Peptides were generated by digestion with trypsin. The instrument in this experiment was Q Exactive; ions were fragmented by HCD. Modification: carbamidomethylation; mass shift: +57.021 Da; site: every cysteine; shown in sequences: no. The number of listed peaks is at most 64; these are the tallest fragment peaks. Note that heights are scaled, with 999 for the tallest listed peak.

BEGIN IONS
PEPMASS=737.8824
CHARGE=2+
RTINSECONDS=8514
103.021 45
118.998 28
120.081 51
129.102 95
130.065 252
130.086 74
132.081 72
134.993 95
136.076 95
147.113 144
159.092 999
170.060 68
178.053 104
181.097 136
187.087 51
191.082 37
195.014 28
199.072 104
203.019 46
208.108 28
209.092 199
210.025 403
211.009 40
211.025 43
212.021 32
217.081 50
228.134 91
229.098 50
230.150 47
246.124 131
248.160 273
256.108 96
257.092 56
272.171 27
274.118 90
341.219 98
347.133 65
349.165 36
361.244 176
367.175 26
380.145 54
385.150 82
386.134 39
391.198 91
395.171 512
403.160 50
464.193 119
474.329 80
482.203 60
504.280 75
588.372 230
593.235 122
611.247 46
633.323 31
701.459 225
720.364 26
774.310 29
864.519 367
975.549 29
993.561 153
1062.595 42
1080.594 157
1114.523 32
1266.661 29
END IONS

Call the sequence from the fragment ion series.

The precursor appears at m/z 737.8824 with charge 2+; its neutral mass is 1473.750 Da.

y series | from C-terminus | start H2O + H+ (19.018):
y1 147.113: +128.095 = K
y2 248.160: +101.047 = T
y3 361.244: +113.084 = L/I
y4 474.329: +113.085 = L/I
y5 588.372: +114.043 = N
y6 701.459: +113.087 = L/I
y7 864.519: +163.060 = Y
y8 993.561: +129.042 = E
y9 1080.594: +87.033 = S
Going from the last y ion to the whole peptide (MH+): 394.16 = residues not identified by this step

b ladder (N-terminus first), start = proton (1.007):
b2 209.092: +208.085 = possibly A + H (order not shown)
b3 395.171: +186.079 = W
b4 482.203: +87.032 = S
b5 611.247: +129.044 = E
b6 774.310: +163.063 = Y
b ion 1114.523: +340.213 = residues not identified by this step
Subtracting water and the last b ion from MH+: 342.22 = residues not identified by this step

Together the steps give <208.085>WSEYLNLLTK, with each open stretch written as its mass. L = Leu or Ile.

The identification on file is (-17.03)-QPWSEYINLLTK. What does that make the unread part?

(-17.03)-QP weighs 208.085, for the gap of 208.085.
Calculated mass 1473.750 Da; observed 1473.750 Da.

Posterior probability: 99%
Fragment matches:
129.102 y1-H2O
130.086 y1-NH3
136.076 Imm-Y
147.113 y1
159.092 Imm-W
181.097 a2
191.082 b2-H2O
199.072 int SE-H2O
209.092 b2
217.081 int SE
228.134 int IN
230.150 y2-H2O
246.124 int WS-CO
248.160 y2
256.108 int WS-H2O
274.118 int WS
341.219 int INL
361.244 y3
367.175 a3
380.145 int SEY
385.150 int WSE-H2O
391.198 int YIN
395.171 b3
403.160 int WSE
464.193 b4-H2O
474.329 y4
482.203 b4
504.280 int YINL
588.372 y5
593.235 b5-H2O
611.247 b5
701.459 y6
774.310 b6
864.519 y7
975.549 y8-H2O
993.561 y8
1080.594 y9
1114.523 b9